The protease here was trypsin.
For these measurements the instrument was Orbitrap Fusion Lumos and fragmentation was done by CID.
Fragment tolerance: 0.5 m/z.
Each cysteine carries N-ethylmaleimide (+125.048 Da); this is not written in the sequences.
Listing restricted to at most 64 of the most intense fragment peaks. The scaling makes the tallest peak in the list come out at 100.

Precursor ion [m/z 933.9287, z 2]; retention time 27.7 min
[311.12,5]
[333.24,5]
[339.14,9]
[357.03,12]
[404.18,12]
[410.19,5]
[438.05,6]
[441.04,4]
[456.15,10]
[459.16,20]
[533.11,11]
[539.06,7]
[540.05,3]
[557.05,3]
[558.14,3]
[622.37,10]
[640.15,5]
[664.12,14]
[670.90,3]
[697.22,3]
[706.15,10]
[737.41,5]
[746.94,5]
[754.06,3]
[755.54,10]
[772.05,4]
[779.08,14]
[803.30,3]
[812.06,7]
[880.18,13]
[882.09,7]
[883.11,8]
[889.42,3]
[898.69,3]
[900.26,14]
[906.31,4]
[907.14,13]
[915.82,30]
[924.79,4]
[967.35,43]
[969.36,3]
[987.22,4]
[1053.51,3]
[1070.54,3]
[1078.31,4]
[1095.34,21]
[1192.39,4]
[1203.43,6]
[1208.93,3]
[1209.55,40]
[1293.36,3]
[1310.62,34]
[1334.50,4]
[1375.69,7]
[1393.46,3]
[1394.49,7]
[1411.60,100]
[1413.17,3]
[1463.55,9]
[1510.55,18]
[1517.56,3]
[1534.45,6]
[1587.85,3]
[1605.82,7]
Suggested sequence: ENIVTTNQSTDMEAASR [0.99]
Theoretical neutral mass: 1865.8425 Da
Precursor error: +0.2 ppm
Matched intensity: 74%
Bonds covered: 12 of 16
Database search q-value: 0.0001
Interpreted peaks: 333.24: y(3) | 404.18: y(4) | 533.11: y(5) | 664.12: y(6) | 779.08: y(7) | 880.18: y(8) | 967.35: y(9) | 1095.34: y(10) | 1209.55: y(11) | 1310.62: y(12) | 1411.60: y(13) | 706.15: y(13)^2 | 1510.55: y(14) | 357.03: b(3) | 456.15: b(4) | 557.05: b(5) | 900.26: b(8) | 987.22: b(9) | 1203.43: b(11) | 1334.50: b(12) | 1463.55: b(13) | 1534.45: b(14) | 1078.31: y(10)-17 | 1192.39: y(11)-17 | 1293.36: y(12)-17 | 1393.46: y(13)-18 | 1394.49: y(13)-17 | 339.14: b(3)-18 | 438.05: b(4)-18 | 539.06: b(5)-18 | 640.15: b(6)-18 | 883.11: b(8)-17 | 969.36: b(9)-18 | 1070.54: b(10)-18 | 1517.56: b(14)-17 | 755.54: y(14)^2 or b(7)-17 | 924.79: precursor-18^2